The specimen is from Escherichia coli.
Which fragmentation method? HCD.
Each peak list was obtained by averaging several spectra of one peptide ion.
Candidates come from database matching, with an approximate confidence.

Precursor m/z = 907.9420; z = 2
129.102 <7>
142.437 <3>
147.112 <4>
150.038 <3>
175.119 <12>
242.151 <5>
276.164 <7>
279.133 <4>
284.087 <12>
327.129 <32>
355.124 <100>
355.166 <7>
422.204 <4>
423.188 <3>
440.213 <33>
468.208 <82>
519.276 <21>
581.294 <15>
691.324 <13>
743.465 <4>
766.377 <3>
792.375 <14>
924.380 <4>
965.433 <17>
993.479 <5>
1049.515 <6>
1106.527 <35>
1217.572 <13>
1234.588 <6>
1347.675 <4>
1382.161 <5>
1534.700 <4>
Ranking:
* E[-18.0106]GDALLQGGSLTGN[+0.9840]GSVEK (0.99)
PTMs: cyclisation to pyroglutamate on E1 and deamidation on N14; Formula: C75H123N21O31; Intensity explained: 83%; Protein match: Antigen 43 (flu, P39180); Position in protein: 476-494; Protein's organism: Escherichia coli; Order taken from the database: E1-D3, G9-L11, G13-N14, G15-E18
Peaks accounted for:
  129.102 y1-H2O
  147.112 y1
  242.151 internal-LQ
  284.087 b3
  327.129 a4
  355.124 b4
  440.213 a5
  468.208 b5
  519.276 y5
  581.294 b6
  691.324 y7
  766.377 b8
  792.375 y8
  1049.515 y11
  1106.527 y12
  1217.572 y13-NH3
  1234.588 y13
  1347.675 y14